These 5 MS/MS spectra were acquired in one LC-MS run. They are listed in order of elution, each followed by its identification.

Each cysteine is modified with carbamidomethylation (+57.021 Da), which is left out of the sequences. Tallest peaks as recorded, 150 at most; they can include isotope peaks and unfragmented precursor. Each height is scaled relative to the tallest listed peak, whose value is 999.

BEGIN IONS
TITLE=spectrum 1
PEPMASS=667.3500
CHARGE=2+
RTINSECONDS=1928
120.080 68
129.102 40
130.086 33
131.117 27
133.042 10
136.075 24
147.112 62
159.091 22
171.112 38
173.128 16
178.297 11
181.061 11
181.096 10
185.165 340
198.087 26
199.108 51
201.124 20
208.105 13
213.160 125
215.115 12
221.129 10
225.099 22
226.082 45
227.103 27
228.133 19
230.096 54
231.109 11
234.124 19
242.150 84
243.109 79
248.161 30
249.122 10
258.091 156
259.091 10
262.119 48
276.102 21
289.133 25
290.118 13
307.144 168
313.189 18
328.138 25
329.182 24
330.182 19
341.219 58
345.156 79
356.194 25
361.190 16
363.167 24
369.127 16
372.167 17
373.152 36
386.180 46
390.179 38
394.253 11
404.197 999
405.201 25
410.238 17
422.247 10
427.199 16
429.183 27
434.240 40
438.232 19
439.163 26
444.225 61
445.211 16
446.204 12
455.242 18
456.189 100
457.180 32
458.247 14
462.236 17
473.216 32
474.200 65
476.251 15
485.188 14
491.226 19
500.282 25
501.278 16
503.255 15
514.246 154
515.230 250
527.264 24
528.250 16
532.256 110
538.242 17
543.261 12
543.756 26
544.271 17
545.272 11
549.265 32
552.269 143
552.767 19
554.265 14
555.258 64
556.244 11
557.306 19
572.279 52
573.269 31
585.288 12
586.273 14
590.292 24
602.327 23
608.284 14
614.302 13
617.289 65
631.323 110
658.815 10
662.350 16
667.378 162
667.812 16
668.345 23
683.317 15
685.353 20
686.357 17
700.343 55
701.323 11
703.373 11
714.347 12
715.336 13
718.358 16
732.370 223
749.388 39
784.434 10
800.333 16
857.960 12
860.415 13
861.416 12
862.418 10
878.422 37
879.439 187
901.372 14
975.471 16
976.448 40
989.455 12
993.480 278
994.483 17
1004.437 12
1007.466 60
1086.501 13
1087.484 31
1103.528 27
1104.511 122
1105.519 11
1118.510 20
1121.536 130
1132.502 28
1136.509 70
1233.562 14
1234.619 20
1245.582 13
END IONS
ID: VLQNFTVQPCK - 0.99
Peak annotations: 147.112 [y1 +K], 307.144 [y2 +C], 404.197 [y3 +P], 532.256 [y4 +Q], 631.323 [y5 +V], 732.370 [y6 +T], 879.439 [y7 +F], 993.480 [y8 +N], 1121.536 [y9 +Q], 1234.619 [y10 +L], 213.160 [b2 +VL], 341.219 [b3 +Q], 602.327 [b5 +NF], 703.373 [b6 +T], 129.102 [y1-18], 130.086 [y1-17], 289.133 [y2-18], 290.118 [y2-17], 514.246 [y4-18], 515.230 [y4-17], 614.302 [y5-17], 715.336 [y6-17], 975.471 [y8-18], 976.448 [y8-17], 1103.528 [y9-18], 1104.511 [y9-17], 552.269 [y9-18(2+)], 438.232 [b4-17], 784.434 [b7-18], 185.165 [a2], 173.128 [internal-TV-28], 201.124 [internal-TV], 215.115 [internal-QN-28], 221.129 [internal-FT-28], 228.133 [internal-VQ], 230.096 [internal-PC-28], 234.124 [internal-NF-28], 242.150 [internal-LQ], 243.109 [internal-QN], 249.122 [internal-FT], 258.091 [internal-PC], 262.119 [internal-NF], 329.182 [internal-TVQ], 345.156 [internal-NFT-18], 356.194 [internal-LQN], 363.167 [internal-NFT], 390.179 [internal-QNF], 462.236 [internal-NFTV], 476.251 [internal-FTVQ], 491.226 [internal-QNFT], 120.080 [imm F], 133.042 [imm C(cam)], 405.201 [y3 13C], 552.767 [y9-18(2+) 13C], 994.483 [y8 13C], 1105.519 [y9-17 13C]
Likely co-fragmented peptide: TPEEESIDWTK, charge 2, m/z 667.81; its peaks: 199.108 [b2], 248.161 [y2], 434.240 [y3], 549.265 [y4], 662.350 [y5], 878.422 [y7], 901.372 [b8], 1007.466 [y8], 1136.509 [y9], 1233.562 [y10]

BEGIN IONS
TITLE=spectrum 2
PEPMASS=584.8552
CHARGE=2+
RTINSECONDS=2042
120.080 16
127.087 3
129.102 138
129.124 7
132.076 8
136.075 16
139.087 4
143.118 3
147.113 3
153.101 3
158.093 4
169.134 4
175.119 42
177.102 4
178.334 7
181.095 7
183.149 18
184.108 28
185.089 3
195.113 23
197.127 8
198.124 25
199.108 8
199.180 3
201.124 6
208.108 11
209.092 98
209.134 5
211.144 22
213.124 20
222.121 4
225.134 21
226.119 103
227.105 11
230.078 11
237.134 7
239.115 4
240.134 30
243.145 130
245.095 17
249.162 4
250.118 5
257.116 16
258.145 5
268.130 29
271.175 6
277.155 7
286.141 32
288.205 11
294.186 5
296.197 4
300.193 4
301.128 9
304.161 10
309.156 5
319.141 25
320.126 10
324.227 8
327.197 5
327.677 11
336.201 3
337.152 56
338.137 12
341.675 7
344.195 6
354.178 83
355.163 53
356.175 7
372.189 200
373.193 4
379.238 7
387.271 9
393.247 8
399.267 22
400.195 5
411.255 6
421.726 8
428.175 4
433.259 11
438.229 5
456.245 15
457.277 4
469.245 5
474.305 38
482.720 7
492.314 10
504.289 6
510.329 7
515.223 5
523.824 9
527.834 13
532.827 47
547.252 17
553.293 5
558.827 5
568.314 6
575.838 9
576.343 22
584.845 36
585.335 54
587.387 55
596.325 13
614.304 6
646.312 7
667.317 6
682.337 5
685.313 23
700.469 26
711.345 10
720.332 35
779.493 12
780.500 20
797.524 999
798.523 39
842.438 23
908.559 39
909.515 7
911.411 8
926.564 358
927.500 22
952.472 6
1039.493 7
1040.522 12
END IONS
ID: NKEPILSVLR - 0.99
Peak annotations: 175.119 [y1 +R], 288.205 [y2 +L], 387.271 [y3 +V], 474.305 [y4 +S], 587.387 [y5 +L], 700.469 [y6 +I], 797.524 [y7 +P], 399.267 [y7(2+)], 926.564 [y8 +E], 527.834 [y9(2+) +K], 243.145 [b2 +NK], 372.189 [b3 +E], 469.245 [b4 +P], 158.093 [y1-17], 271.175 [y2-17], 457.277 [y4-17], 780.500 [y7-17], 908.559 [y8-18], 225.134 [b2-18], 226.119 [b2-17], 354.178 [b3-18], 355.163 [b3-17], 344.195 [a3], 576.343 [prec-17(2+)], 183.149 [internal-PI-28], 199.108 [internal-EP-28], 201.124 [internal-LS], 209.092 [internal-EP-18], 211.144 [internal-PI], 227.105 [internal-EP], 240.134 [internal-KE-18], 258.145 [internal-KE], 300.193 [internal-LSV], 324.227 [internal-PIL], 510.329 [internal-PILSV], 373.193 [b3 13C], 798.523 [y7 13C]

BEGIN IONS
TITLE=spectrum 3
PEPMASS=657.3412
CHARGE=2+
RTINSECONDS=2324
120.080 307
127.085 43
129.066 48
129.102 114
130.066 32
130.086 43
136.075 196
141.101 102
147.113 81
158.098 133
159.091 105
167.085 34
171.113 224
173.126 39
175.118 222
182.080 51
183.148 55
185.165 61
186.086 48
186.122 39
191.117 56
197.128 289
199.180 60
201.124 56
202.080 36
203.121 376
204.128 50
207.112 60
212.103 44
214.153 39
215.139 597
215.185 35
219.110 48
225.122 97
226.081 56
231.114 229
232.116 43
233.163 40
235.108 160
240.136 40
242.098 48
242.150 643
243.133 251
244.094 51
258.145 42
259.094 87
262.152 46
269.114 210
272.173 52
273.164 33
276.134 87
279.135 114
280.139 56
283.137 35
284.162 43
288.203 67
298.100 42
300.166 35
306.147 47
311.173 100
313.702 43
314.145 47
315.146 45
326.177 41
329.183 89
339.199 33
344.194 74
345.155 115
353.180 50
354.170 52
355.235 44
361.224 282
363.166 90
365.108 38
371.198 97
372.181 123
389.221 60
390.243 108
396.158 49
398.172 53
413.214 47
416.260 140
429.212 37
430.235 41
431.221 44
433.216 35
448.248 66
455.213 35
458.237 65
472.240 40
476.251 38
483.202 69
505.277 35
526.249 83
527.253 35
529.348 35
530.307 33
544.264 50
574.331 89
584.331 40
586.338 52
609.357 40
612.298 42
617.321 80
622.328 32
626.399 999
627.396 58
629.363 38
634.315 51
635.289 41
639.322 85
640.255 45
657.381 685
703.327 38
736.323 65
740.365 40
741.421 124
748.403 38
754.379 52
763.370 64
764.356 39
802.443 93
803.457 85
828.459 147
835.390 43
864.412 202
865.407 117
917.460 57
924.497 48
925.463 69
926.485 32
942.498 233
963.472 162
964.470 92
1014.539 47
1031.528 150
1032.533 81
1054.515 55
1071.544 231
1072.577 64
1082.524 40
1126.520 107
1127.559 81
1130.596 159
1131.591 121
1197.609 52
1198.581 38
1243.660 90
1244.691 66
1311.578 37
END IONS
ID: ELENSDPLGALR - 0.99
Peak annotations: 175.118 [y1 +R], 288.203 [y2 +L], 416.260 [y4 +GA], 529.348 [y5 +L], 626.399 [y6 +P], 313.702 [y6(2+)], 741.421 [y7 +D], 828.459 [y8 +S], 942.498 [y9 +N], 1071.544 [y10 +E], 243.133 [b2 +EL], 372.181 [b3 +E], 924.497 [y9-18], 925.463 [y9-17], 1054.515 [y10-17], 225.122 [b2-18], 354.170 [b3-18], 215.139 [a2], 242.150 [internal-LGA], 355.235 [internal-LGAL], 627.396 [y6 13C]

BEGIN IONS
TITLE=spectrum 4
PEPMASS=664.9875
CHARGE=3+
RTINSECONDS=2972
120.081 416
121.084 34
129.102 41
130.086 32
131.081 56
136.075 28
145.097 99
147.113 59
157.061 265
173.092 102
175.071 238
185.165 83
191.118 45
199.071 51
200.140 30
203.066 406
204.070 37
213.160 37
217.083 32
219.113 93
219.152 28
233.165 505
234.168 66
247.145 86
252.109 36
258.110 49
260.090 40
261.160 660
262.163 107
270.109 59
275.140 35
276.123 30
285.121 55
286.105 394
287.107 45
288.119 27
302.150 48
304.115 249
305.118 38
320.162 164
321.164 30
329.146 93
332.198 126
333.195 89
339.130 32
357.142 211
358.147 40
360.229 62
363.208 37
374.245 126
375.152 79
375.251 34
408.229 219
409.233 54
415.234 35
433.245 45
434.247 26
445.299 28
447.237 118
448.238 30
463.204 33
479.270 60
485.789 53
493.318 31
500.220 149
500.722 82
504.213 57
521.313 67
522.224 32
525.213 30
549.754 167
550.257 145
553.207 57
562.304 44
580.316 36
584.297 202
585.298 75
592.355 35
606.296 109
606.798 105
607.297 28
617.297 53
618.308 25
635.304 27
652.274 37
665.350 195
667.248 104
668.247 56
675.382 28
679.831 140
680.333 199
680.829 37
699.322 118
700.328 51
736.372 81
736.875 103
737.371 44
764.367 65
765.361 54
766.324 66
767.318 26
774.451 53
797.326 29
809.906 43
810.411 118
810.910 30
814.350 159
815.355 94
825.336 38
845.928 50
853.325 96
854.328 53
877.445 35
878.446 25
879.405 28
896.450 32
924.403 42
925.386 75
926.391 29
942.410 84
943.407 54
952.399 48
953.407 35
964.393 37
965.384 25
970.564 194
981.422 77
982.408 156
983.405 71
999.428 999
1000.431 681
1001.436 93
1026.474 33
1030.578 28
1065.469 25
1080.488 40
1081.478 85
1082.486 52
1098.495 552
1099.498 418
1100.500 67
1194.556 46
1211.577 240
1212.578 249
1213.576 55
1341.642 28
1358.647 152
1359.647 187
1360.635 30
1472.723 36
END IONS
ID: SDTAFLFLVGQDDHNWK - 0.99
Peak annotations: 147.113 [y1 +K], 333.195 [y2 +W], 447.237 [y3 +N], 584.297 [y4 +H], 699.322 [y5 +D], 814.350 [y6 +D], 942.410 [y7 +Q], 999.428 [y8 +G], 500.220 [y8(2+)], 1098.495 [y9 +V], 549.754 [y9(2+)], 1211.577 [y10 +L], 606.296 [y10(2+)], 1358.647 [y11 +F], 679.831 [y11(2+)], 736.372 [y12(2+) +L], 809.906 [y13(2+) +F], 203.066 [b2 +SD], 304.115 [b3 +T], 375.152 [b4 +A], 522.224 [b5 +F], 635.304 [b6 +L], 129.102 [y1-18], 130.086 [y1-17], 797.326 [y6-17], 924.403 [y7-18], 925.386 [y7-17], 981.422 [y8-18], 982.408 [y8-17], 1080.488 [y9-18], 1081.478 [y9-17], 1194.556 [y10-17], 286.105 [b3-18], 357.142 [b4-18], 504.213 [b5-18], 617.297 [b6-18], 764.367 [b7-18], 877.445 [b8-18], 175.071 [a2], 276.123 [a3], 145.097 [internal-TA-28], 173.092 [internal-TA], 185.165 [internal-LV-28], 191.118 [internal-AF-28], 199.071 [internal-DT-18], 213.160 [internal-LV], 217.083 [internal-DT], 219.113 [internal-AF], 233.165 [internal-FL-28], 252.109 [internal-HN], 261.160 [internal-FL], 270.109 [internal-DTA-18], 288.119 [internal-DTA], 302.150 [internal-TAF-18], 320.162 [internal-TAF], 332.198 [internal-AFL], 360.229 [internal-FLV], 374.245 [internal-LFL], 408.229 [internal-FLF], 433.245 [internal-TAFL], 479.270 [internal-AFLF], 521.313 [internal-FLFL], 120.081 [imm F], 121.084 [imm F 13C], 204.070 [b2 13C], 234.168 [internal-FL-28 13C], 262.163 [internal-FL 13C], 287.107 [b3-18 13C], 305.118 [b3 13C], 321.164 [internal-TAF 13C], 358.147 [b4-18 13C], 375.251 [internal-LFL 13C], 409.233 [internal-FLF 13C], 434.247 [internal-TAFL 13C], 448.238 [y3 13C], 500.722 [y8(2+) 13C], 550.257 [y9(2+) 13C], 585.298 [y4 13C], 606.798 [y10(2+) 13C], 607.297 [y10(2+) 13C2], 680.333 [y11(2+) 13C], 680.829 [y11(2+) 13C2], 700.328 [y5 13C], 736.875 [y12(2+) 13C], 737.371 [y12(2+) 13C2], 815.355 [y6 13C], 878.446 [b8-18 13C], 926.391 [y7-17 13C], 943.407 [y7 13C], 983.405 [y8-17 13C], 1000.431 [y8 13C], 1001.436 [y8 13C2], 1082.486 [y9-17 13C], 1099.498 [y9 13C], 1100.500 [y9 13C2], 1212.578 [y10 13C], 1213.576 [y10 13C2], 1359.647 [y11 13C]

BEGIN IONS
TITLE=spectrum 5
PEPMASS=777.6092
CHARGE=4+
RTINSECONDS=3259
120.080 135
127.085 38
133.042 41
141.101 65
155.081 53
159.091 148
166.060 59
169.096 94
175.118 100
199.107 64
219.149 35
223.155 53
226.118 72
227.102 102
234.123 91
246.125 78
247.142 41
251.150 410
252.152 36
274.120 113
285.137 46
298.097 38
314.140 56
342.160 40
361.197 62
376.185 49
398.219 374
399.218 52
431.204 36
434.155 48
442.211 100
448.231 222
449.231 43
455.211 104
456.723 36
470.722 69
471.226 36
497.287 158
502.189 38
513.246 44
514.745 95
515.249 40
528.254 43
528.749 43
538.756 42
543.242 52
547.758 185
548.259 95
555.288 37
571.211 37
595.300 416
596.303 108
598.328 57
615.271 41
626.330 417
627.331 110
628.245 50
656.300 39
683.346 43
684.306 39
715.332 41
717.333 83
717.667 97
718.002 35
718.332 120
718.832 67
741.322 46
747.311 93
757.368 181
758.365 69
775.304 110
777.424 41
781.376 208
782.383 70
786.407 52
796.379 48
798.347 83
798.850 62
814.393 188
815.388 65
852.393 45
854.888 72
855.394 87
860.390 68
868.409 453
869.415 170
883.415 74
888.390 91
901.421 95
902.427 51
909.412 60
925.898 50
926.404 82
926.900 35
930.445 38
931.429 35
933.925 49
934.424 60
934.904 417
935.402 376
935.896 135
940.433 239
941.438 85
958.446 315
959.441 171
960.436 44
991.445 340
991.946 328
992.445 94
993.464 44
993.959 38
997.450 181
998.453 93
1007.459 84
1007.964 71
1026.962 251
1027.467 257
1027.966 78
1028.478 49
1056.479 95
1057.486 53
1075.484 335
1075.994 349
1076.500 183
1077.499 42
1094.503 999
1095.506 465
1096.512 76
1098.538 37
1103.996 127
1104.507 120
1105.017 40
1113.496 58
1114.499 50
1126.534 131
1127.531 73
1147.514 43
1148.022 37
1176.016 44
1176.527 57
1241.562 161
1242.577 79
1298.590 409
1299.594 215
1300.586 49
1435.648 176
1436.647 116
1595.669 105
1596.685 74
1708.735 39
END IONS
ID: LHFVEMGSGPALCLCHGFPESWFSWR - 0.99
Peak annotations: 175.118 [y1 +R], 361.197 [y2 +W], 448.231 [y3 +S], 595.300 [y4 +F], 781.376 [y5 +W], 868.409 [y6 +S], 997.450 [y7 +E], 1094.503 [y8 +P], 547.758 [y8(2+)], 1241.562 [y9 +F], 1298.590 [y10 +G], 1435.648 [y11 +H], 718.332 [y11(2+)], 1595.669 [y12 +C], 798.347 [y12(2+)], 854.888 [y13(2+) +L], 934.904 [y14(2+) +C], 991.445 [y15(2+) +L], 1026.962 [y16(2+) +A], 1075.484 [y17(2+) +P], 717.333 [y17(3+)], 1103.996 [y18(2+) +G], 1147.514 [y19(2+) +S], 1176.016 [y20(2+) +G], 251.150 [b2 +LH], 398.219 [b3 +F], 497.287 [b4 +V], 626.330 [b5 +E], 757.368 [b6 +M], 814.393 [b7 +G], 901.421 [b8 +S], 958.446 [b9 +G], 528.254 [b10(2+) +P], 1126.534 [b11 +A], 933.925 [b17(2+)], 1007.459 [b18(2+) +F], 431.204 [y3-17], 538.756 [y8-18(2+)], 925.898 [y14-18(2+)], 796.379 [b7-18], 883.415 [b8-18], 442.211 [b8-18(2+)], 940.433 [b9-18], 470.722 [b9-18(2+)], 223.155 [a2], 930.445 [a9], 1098.538 [a11], 127.085 [internal-GP-28], 141.101 [internal-PA-28], 155.081 [internal-GP], 169.096 [internal-PA], 199.107 [internal-PE-28], 219.149 [internal-FV-28], 226.118 [internal-GPA], 227.102 [internal-PE], 246.125 [internal-LC-28], 247.142 [internal-FV], 274.120 [internal-LC], 285.137 [internal-HF], 298.097 [internal-CH], 376.185 [internal-FVE], 434.155 [internal-CLC], 502.189 [internal-CHGF], 513.246 [internal-HFVE], 571.211 [internal-CLCH], 120.080 [imm F], 133.042 [imm C(cam)], 159.091 [imm W], 252.152 [b2 13C], 399.218 [b3 13C], 449.231 [y3 13C], 471.226 [b9-18(2+) 13C], 548.259 [y8(2+) 13C], 596.303 [y4 13C], 627.331 [b5 13C], 717.667 [y17(3+) 13C], 718.002 [y17(3+) 13C2], 718.832 [y11(2+) 13C], 758.365 [b6 13C], 782.383 [y5 13C], 798.850 [y12(2+) 13C], 855.394 [y13(2+) 13C], 869.415 [y6 13C], 902.427 [b8 13C], 926.404 [y14-18(2+) 13C], 926.900 [y14-18(2+) 13C2], 934.424 [b17(2+) 13C], 935.402 [y14(2+) 13C], 935.896 [y14(2+) 13C2], 941.438 [b9-18 13C], 959.441 [b9 13C], 960.436 [b9 13C2], 991.946 [y15(2+) 13C], 992.445 [y15(2+) 13C2], 998.453 [y7 13C], 1007.964 [b18(2+) 13C], 1027.467 [y16(2+) 13C], 1027.966 [y16(2+) 13C2], 1075.994 [y17(2+) 13C], 1076.500 [y17(2+) 13C2], 1095.506 [y8 13C], 1096.512 [y8 13C2], 1104.507 [y18(2+) 13C], 1105.017 [y18(2+) 13C2], 1127.531 [b11 13C], 1148.022 [y19(2+) 13C], 1176.527 [y20(2+) 13C], 1299.594 [y10 13C], 1300.586 [y10 13C2], 1436.647 [y11 13C], 1596.685 [y12 13C]

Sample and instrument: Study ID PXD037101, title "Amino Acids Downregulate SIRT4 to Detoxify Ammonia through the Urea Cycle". The sample was sourced from Mus musculus. The study asks how amino acids regulate ammonia removal and shows that SIRT4 removes lysine carbamylation from ornithine transcarbamylase (OTC K307) to inactivate it. These two runs are carbamyl-lysine-enriched peptide analyses of mouse liver, used to screen for carbamylated proteins. Conditions of this sample: material: liver; extract: carbamyl-lysine peptide immunoenrichment. Proteins were digested with trypsin. The measurements used Orbitrap Fusion Lumos as the mass spectrometer and HCD for fragmentation.